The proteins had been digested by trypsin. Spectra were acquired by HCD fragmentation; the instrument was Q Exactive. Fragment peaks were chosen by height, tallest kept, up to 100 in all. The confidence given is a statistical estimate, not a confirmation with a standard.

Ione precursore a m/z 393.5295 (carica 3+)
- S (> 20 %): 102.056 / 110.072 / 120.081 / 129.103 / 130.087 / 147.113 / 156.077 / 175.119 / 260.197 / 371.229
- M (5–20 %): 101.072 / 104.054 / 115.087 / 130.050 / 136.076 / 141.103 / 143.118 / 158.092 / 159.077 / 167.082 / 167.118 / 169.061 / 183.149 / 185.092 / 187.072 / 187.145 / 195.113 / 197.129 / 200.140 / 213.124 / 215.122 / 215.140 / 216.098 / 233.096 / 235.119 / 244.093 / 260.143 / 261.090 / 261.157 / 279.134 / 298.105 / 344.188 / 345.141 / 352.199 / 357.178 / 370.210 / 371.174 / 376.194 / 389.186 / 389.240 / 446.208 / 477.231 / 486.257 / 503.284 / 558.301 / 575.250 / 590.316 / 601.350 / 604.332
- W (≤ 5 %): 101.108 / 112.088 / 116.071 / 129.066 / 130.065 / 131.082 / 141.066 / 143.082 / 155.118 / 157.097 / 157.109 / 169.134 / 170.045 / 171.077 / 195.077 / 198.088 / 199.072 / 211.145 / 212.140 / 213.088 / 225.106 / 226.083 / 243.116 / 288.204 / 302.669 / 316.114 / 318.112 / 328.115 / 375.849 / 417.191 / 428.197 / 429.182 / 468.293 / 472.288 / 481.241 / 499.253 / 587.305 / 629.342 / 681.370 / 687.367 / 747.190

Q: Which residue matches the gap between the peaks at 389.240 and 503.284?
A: gap=114.044; residue=asparagine (N); residue mass=114.043

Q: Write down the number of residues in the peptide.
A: 10 amino acid residues.

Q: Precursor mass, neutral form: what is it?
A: Mass (neutral) 1177.567 Da, computed as (m/z − 1.00728) × 3.

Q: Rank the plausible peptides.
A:
  KMEGETNELK: high

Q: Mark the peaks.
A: {"101.108": "a(1)", "102.056": "E immonium", "104.054": "M immonium", "129.103": "y(1)-H2O", "130.087": "y(1)-NH3", "147.113": "y(1)", "243.116": "b(2)-NH3", "260.143": "b(2)", "260.197": "y(2)", "298.105": "int EGE-H2O", "302.669": "y(5)²⁺", "316.114": "int EGE", "318.112": "int MEG", "345.141": "int ETN", "357.178": "int NEL", "371.174": "b(3)-H2O", "371.229": "y(3)-H2O", "389.186": "b(3)", "389.240": "y(3)", "428.197": "b(4)-H2O", "429.182": "b(4)-NH3", "446.208": "b(4)", "486.257": "y(4)-NH3", "503.284": "y(4)", "575.250": "b(5)", "587.305": "y(5)-NH3", "604.332": "y(5)"}

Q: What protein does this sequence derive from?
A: Myosin heavy chain (BOX15_Mlig030327g1, A0A267EE99), residues 939 to 948 (shared; other genes: 4).

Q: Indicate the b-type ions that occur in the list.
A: b2, b3, b4 and b5.